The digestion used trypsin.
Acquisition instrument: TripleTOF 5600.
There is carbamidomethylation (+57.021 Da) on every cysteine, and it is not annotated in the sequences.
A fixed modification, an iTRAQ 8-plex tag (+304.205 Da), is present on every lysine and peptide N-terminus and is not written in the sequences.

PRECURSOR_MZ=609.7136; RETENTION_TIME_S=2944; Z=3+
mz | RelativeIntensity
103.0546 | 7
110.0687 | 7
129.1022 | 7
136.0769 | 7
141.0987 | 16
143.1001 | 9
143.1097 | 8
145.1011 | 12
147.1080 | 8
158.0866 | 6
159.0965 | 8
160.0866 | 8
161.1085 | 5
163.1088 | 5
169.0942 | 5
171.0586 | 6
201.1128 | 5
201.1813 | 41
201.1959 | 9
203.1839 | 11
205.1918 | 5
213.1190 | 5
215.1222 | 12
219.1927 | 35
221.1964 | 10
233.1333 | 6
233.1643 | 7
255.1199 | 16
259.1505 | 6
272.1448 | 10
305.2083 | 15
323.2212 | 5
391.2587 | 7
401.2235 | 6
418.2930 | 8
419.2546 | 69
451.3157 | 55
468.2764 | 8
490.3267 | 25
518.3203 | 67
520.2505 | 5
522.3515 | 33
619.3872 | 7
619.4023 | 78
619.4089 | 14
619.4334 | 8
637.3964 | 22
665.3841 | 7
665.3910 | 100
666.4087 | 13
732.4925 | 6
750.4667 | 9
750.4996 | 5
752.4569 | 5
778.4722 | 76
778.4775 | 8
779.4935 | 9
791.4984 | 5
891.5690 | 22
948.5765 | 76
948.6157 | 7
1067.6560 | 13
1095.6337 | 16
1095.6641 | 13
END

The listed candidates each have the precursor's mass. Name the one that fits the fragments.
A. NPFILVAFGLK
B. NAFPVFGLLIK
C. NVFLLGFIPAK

C.

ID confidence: very high
Ion assignments: b3+ (665.3910), b6+ (948.5765), b1+ (419.2546), b2+ (518.3203), y1+ (451.3157), y2+ (522.3515), a2+ (490.3267), b5+ (891.5690), a3+ (637.3964), y3+ (619.4089), a7+ (1067.6560), b7+ (1095.6641), b4+ (778.4775), a1+ (391.2587), y4+ (732.4925)